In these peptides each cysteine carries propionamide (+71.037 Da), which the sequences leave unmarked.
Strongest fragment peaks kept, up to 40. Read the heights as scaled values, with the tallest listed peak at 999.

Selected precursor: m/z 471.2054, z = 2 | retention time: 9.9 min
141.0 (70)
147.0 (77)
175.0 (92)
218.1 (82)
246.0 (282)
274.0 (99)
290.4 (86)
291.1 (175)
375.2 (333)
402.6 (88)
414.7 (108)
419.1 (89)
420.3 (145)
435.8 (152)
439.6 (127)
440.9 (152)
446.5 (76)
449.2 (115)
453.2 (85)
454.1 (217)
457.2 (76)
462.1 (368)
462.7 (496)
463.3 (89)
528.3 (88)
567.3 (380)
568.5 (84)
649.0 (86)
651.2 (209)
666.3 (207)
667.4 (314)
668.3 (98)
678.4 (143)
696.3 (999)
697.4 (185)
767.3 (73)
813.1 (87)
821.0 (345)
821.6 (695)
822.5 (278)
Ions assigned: 291.1 (y3 +GSK), 420.3 (y4 +E), 567.3 (y5 +F), 696.3 (y6 +E), 246.0 (b2 +CA), 375.2 (b3 +E), 651.2 (b5 +FE), 218.1 (a2), 462.1 (prec-H2O^2), 697.4 (y6 M+1)
Possible sequences: {"CAEFEGSK": "very strong, 99%"}
Elemental formula: C39H60N10O15S | Cleavages seen: 4 of 7 | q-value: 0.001 | Protein: Phosphoribosylamine--glycine ligase (purD, A0A4V1GLX6) | Position in protein: 96-103 | Observed mass: 940.396 Da | Order taken from the database: C1-A2, G6-K8

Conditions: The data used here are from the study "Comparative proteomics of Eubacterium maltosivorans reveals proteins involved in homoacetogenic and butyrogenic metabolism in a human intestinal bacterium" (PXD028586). Organism: Eubacterium maltosivorans. The sample: material: cells; time: late exponential phase. The peptides result from digestion with trypsin. These are CID spectra acquired on LTQ Orbitrap. MS2 resolution: low (0.5 m/z tolerance).